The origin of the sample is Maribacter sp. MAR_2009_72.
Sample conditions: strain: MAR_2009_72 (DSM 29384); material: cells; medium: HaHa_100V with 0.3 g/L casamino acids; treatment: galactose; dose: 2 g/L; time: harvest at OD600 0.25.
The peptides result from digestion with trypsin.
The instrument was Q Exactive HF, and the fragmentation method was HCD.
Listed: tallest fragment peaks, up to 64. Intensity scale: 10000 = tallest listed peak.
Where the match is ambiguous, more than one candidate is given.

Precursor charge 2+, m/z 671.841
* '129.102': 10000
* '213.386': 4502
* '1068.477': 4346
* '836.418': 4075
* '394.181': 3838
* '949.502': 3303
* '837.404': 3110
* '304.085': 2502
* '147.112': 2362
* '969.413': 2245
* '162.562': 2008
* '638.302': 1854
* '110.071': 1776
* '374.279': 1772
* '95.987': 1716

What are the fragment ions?
| m/z | ion |
|---|---|
| 147.112 | y1 |
| 374.279 | y3 |
| 836.418 | y7 |
| 949.502 | y8 |
| 394.181 | b4 |
| 638.302 | b6 |
| 969.413 | b9 |
| 1068.477 | b10 |
| 129.102 | y1-H2O |
| 110.071 | imm(H) |

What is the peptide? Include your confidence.
#1 AGQHIMESDVKK	0.99

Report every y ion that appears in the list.
y1, y3, y7 and y8.